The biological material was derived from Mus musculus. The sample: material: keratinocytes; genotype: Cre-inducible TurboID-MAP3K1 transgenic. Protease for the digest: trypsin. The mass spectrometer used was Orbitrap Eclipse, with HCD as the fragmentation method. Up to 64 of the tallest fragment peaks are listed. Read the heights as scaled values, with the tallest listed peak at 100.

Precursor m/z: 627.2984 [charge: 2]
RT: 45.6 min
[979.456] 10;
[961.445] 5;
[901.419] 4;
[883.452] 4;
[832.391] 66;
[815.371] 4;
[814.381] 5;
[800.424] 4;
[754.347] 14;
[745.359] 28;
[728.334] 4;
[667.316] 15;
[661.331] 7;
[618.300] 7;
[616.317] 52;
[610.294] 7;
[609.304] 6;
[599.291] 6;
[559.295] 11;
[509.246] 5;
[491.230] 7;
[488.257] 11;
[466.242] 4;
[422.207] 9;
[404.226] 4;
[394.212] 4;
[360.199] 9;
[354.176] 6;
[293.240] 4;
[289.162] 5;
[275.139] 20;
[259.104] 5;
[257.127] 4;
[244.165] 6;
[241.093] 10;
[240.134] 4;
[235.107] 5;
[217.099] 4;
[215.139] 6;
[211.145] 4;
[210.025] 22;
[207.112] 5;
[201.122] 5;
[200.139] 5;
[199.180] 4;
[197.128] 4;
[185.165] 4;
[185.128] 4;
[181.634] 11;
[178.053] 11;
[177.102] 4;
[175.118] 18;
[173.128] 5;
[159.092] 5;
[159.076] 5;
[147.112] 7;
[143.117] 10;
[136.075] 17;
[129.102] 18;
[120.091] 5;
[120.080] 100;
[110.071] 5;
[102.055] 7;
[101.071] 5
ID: (fo)-VFFSEGAQANR - 0.85
PTMs: formylation on the N-terminus | Elemental formula: C55H80N16O18 | Mass error: -1.1 ppm | Explained intensity: 60% | Bond coverage: 9 of 10 | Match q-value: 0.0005 | From protein: Methylcrotonoyl-CoA carboxylase subunit alpha, mitochondrial (Mccc1, Q99MR8) | Protein's organism: Mus musculus | Precursor neutral mass: 1252.582 Da | Order not fixed by the main ion series: V1-F2
Peak annotations: 101.07 -> imm. Q, 102.06 -> imm. E, 120.08 -> imm. F, 175.12 -> y1, 207.11 -> int FS-CO, 217.10 -> int FS-H2O, 235.11 -> int FS, 257.13 -> b2-H2O, 275.14 -> b2, 289.16 -> y2, 360.20 -> y3, 394.21 -> a3, 422.21 -> b3, 488.26 -> y4, 491.23 -> b4-H2O, 559.30 -> y5, 599.29 -> y6-NH3, 616.32 -> y6, 728.33 -> y7-NH3, 745.36 -> y7, 814.38 -> y8-H2O, 815.37 -> y8-NH3, 832.39 -> y8, 961.45 -> y9-H2O, 979.46 -> y9